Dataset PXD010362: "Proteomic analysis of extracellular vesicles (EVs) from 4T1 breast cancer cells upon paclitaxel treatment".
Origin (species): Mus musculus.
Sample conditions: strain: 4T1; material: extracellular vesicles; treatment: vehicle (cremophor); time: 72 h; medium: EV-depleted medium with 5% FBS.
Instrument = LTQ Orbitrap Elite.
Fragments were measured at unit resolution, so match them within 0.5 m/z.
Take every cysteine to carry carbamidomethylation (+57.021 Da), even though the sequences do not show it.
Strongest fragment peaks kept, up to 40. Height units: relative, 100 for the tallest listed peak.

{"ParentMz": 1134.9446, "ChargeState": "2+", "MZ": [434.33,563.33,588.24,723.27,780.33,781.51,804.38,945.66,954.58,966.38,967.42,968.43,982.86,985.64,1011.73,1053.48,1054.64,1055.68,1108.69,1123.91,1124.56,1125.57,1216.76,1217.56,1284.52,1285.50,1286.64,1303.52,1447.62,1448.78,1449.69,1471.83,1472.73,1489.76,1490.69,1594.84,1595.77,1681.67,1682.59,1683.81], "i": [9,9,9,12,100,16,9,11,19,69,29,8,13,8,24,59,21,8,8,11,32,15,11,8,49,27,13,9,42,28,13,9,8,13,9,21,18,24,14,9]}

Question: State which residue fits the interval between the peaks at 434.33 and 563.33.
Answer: The gap is 129.00, which matches glutamate (E), residue mass 129.04.

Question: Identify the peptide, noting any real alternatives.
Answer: SCGGPEAYYCASWGCETTGR (0.99)

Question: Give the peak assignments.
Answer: 434.33 y4, 563.33 y5, 588.24 b6, 723.27 y6, 780.33 y7, 781.51 y7 iso1, 804.38 b8-H2O, 954.58 y16 2+, 966.38 y8, 982.86 y17 2+, 1011.73 y18 2+, 1053.48 y9, 1054.64 y9 iso1, 1124.56 y10, 1125.57 y10 iso1, 1284.52 y11, 1303.52 b12, 1447.62 y12, 1448.78 y12 iso1, 1681.67 y14, 1682.59 y14 iso1

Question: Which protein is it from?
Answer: Retrovirus-related Env polyprotein from Fv-4 locus (Fv4, P11370), residues 163 to 182.

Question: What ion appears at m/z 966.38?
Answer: Peak at m/z 966.38, assigned y8: the last 8 residues (WGCETTGR), charge 1+.

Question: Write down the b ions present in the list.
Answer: b6 and b12.

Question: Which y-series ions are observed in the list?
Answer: y4, y5, y6, y7, y8, y9, y10, y11, y12, y14, y16, y17 and y18.